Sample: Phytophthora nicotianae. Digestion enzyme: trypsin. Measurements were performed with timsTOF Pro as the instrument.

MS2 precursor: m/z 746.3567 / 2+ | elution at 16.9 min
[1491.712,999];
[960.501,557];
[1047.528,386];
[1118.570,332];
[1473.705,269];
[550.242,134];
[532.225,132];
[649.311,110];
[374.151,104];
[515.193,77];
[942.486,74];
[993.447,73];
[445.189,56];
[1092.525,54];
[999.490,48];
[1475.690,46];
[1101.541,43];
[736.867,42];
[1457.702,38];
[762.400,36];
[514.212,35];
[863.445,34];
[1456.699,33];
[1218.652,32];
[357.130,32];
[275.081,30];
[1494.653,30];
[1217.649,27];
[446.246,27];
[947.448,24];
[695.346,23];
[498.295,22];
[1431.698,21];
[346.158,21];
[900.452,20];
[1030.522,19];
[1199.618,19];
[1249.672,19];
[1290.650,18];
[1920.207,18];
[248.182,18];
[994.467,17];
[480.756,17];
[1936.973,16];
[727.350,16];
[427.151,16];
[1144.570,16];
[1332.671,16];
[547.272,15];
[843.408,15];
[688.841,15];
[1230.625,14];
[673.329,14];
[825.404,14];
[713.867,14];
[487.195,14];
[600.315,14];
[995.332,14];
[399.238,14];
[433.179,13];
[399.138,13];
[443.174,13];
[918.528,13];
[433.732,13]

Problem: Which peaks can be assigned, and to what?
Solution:
y5 550.242
y6 +V 649.311
y7 +L 762.400
y8 +T 863.445
y9 +P 960.501
y9++ 480.756
y10 +S 1047.528
y11 +A 1118.570
y12 +V 1217.649
b2 +C[+57.0215]N 275.081
b3 +V 374.151
b4 +A 445.189
b5 +S 532.225
b8 +PTL 843.408
b9 +V 942.486
b10 +G 999.490
y10-NH3 1030.522
y11-NH3 1101.541
y12-H2O 1199.618
y12-H2O++ 600.315
b3-NH3 357.130
b5-H2O 514.212
b5-NH3 515.193
b8-H2O 825.404
a3 346.158
parent 1491.712
y12 isotope 1218.652

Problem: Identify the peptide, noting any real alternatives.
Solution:
1) C[+57.0215]NVASPTLVGC[+57.0215]SAR (99%)

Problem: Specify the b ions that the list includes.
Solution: b2, b3, b4, b5, b8, b9 and b10.

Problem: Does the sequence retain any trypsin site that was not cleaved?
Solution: No, none.